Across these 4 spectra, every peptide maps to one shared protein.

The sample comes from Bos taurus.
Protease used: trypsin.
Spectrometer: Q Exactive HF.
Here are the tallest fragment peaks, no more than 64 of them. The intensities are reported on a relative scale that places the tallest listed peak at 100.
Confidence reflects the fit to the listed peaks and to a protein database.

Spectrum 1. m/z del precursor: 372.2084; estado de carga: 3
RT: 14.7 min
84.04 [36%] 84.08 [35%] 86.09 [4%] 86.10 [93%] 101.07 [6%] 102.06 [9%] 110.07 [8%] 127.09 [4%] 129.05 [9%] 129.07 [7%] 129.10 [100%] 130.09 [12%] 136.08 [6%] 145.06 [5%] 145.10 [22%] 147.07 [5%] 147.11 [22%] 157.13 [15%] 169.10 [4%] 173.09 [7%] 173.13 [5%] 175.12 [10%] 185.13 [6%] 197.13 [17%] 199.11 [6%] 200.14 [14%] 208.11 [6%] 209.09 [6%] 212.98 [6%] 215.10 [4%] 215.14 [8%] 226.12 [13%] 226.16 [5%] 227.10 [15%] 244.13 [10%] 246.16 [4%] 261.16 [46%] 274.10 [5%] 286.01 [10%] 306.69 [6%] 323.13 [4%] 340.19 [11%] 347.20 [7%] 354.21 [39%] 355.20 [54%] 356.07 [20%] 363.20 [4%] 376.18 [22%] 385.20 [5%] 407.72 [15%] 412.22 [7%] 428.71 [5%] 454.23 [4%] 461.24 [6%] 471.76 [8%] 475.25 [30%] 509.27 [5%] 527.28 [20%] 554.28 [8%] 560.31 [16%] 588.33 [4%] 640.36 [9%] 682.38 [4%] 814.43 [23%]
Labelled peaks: E-H2O immonium 84.04; K-NH3 immonium 84.08; L/I immonium 86.10; E immonium 102.06; y1-H2O 129.10; y1-NH3 130.09; a2 145.10; y1 147.11; b2 173.09; y2-NH3 244.13; y2 261.16; internal PEI 340.19; internal KPE 355.20; y3 376.18; y7 2+ 407.72; y8 2+ 471.76; y4 475.25; b5-H2O 509.27; b5 527.28; internal PEIVD 554.28; b6 640.36; y7 814.43
Best candidate: TAKPEIVDNK
How sure: firm

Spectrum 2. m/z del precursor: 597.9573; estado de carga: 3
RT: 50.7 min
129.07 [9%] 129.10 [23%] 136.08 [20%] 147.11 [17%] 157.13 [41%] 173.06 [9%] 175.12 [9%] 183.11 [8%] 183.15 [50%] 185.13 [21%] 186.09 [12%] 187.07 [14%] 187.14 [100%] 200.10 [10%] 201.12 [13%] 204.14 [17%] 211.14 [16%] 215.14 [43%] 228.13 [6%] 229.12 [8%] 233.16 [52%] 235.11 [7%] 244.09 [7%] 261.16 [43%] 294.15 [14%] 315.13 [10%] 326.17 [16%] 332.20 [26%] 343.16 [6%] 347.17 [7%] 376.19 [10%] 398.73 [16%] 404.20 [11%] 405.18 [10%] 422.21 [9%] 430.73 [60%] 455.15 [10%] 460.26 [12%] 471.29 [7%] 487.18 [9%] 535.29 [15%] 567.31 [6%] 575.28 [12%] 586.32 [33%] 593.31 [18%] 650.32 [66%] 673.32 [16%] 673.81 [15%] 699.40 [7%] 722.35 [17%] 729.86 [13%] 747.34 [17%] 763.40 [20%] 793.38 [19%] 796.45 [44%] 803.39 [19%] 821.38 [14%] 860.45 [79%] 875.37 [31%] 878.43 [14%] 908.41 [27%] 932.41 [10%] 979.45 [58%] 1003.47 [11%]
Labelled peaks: y1-H2O 129.10; y1 147.11; a2 233.16; b2 261.16; y2 294.15; internal AQD 315.13; internal PID 326.17; b3 332.20; internal FAQ 347.17; y7-CH4SO 2+ 398.73; y3-H2O 404.20; y3-NH3 405.18; y3 422.21; y7 2+ 430.73; b4 460.26; y4-CH4SO 471.29; y4 535.29; internal PIDIQ 567.31; b5 575.28; y5-CH4SO 586.32; y5 650.32; b7 747.34; y6 763.40; y7-CH4SO 796.45; y7 860.45; b9 932.41
Best candidate: IFAQDGDGQPIDIQM(+15.99)K
How sure: firm
Likely also present: TLADAEGDVFR, charge 2, m/z 597.29; its peaks: y1 175.12; b2 215.14; y5 593.31; y6 722.35; y8 908.41; y9 979.45

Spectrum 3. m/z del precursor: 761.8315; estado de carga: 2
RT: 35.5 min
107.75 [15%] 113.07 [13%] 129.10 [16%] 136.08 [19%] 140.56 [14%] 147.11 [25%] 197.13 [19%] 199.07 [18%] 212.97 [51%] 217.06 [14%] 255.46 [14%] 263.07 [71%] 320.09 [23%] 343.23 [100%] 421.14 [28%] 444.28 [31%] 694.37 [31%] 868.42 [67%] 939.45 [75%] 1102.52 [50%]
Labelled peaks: y1-H2O 129.10; Y immonium 136.08; y1 147.11; internal PV 197.13; b2-CH4SO 199.07; b2 263.07; b3 320.09; y3 343.23; b4 421.14; y4 444.28; y6 694.37; y7 868.42; y8 939.45; y9 1102.52
Best candidate: M(+15.99)DGTYAC(+71.04)SYTPVK
How sure: firm

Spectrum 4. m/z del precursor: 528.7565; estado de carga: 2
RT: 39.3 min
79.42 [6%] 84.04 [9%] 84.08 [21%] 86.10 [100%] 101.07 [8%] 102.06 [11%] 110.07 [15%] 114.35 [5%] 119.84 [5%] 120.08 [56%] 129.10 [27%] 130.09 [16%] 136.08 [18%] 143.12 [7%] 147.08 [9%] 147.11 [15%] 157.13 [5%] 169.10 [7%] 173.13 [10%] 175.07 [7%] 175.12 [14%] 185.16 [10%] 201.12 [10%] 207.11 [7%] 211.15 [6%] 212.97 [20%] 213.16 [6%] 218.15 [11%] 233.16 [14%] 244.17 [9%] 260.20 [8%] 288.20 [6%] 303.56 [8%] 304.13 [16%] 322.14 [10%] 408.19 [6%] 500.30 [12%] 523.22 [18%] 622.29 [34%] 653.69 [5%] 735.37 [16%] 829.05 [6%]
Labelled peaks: K-NH3 immonium 84.08; L/I immonium 86.10; F immonium 120.08; y1-H2O 129.10; y1-NH3 130.09; a2 147.08; y1 147.11; b2 175.07; b3-H2O 304.13; b3 322.14; y3 408.19; y4 523.22; y5 622.29; y6 735.37
Best candidate: SSFLVDC(+71.04)SK
How sure: firm

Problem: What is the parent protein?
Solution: Filamin B (FLNB, E1BKX7).